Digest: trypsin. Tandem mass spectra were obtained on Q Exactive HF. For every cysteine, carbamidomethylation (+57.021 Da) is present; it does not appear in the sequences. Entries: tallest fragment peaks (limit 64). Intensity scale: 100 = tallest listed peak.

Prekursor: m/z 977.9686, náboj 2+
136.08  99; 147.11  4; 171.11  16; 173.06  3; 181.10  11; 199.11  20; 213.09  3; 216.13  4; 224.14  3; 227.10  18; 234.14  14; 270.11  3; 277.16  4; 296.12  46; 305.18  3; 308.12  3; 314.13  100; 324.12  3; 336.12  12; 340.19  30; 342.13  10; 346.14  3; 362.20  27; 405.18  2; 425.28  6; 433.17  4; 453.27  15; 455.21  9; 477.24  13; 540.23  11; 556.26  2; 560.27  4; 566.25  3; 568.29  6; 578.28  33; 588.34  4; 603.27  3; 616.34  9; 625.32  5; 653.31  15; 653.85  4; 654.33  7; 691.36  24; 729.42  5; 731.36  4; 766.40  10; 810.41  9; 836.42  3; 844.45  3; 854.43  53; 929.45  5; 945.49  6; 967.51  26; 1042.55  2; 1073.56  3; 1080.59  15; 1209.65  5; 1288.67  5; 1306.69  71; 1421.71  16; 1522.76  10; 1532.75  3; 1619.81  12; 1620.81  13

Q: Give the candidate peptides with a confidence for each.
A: DGYPTDPELIYLTDGASK - 0.99

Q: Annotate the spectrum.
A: 136.08: immonium Y, 147.11: y1, 171.11: internal-PT-CO, 173.06: b2, 181.10: internal-PT-H2O, 199.11: internal-PT, 213.09: internal-DP, 216.13: y2-H2O, 227.10: internal-PE, 234.14: y2, 277.16: internal-IY, 296.12: internal-PTD-H2O, 305.18: y3, 308.12: a3, 314.13: internal-PTD, 324.12: internal-DPE-H2O, 336.12: b3, 340.19: internal-PEL, 342.13: internal-DPE, 362.20: y4, 405.18: a4, 433.17: b4, 453.27: internal-PELI, 455.21: internal-DPEL, 540.23: internal-PTDPE, 560.27: y6-H2O, 578.28: y6, 616.34: internal-PELIY, 653.31: internal-PTDPEL, 653.85: y12^2+, 691.36: y7, 729.42: internal-PELIYL, 810.41: y15^2+, 836.42: y8-H2O, 854.43: y8, 967.51: y9, 1080.59: y10, 1209.65: y11, 1288.67: y12-H2O, 1306.69: y12, 1421.71: y13, 1522.76: y14, 1619.81: y15, 1620.81: y15 13C

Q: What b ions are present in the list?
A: b2, b3 and b4.

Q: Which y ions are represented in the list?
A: y1, y2, y3, y4, y6, y7, y8, y9, y10, y11, y12, y13, y14 and y15.

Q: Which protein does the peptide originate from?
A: Aminotransferase class I/classII large domain-containing protein (ALAAT2, I1J547), residues 124 to 141 (other genes whose proteins hold it: 2).

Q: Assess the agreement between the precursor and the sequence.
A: Theory gives m/z 977.9677; the error is then +1.0 ppm.